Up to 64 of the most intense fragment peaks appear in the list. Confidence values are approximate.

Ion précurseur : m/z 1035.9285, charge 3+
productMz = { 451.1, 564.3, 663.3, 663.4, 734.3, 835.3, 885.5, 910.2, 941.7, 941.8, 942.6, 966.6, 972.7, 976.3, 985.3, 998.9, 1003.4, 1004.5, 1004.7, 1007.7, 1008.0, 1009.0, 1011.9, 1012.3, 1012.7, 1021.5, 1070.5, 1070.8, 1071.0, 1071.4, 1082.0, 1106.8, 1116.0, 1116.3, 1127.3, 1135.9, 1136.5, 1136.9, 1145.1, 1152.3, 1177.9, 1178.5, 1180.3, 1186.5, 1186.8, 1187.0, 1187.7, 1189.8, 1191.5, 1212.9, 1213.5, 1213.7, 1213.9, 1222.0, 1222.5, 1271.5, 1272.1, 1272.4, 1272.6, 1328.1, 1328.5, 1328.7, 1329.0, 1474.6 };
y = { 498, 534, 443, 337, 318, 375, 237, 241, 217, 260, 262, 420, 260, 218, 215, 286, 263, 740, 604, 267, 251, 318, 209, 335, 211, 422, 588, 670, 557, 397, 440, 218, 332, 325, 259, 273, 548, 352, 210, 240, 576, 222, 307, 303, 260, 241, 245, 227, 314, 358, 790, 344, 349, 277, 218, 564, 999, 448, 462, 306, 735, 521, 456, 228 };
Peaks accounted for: 451.1 is y1 +K[TMTpro]; 564.3 is y2 +L; 663.3 is y3 +V; 734.3 is y4 +A; 835.3 is y5 +T; 966.6 is y6 +M; 1136.5 is y8 +AV; 885.5 is b11²⁺; 941.8 is b12²⁺ +L; 985.3 is b13²⁺ +S; 1021.5 is b14²⁺ +A; 1070.8 is b15²⁺ +V; 1135.9 is b16²⁺ +M; 1186.5 is b17²⁺ +T; 1222.0 is b18²⁺ +A; 1272.1 is b19²⁺ +V; 1328.5 is b20²⁺ +L; 976.3 is b13-H2O²⁺; 1011.9 is b14-H2O²⁺
Sequence: [TMTpro]-GGFK[TMTpro]DTTPDELLSAVMTAVLK[TMTpro] (99%)
Formula: C121[13C]21H236N26[15N]6O41S
Species: Homo sapiens
Measured neutral mass: 3104.764 Da
Order not shown by the fragments: G1-L11

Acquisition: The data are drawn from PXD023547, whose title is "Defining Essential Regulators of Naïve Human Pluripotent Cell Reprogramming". The sample was prepared from Homo sapiens. Sample conditions: material: pluripotent stem cell chromatin; extract: anti-PCGF3+5 chromatin immunoprecipitation (RIME). Proteolysis: trypsin. Fragmentation: CID; instrument: Orbitrap Fusion Lumos. Fragment masses are of low resolution, good to about 0.5 m/z.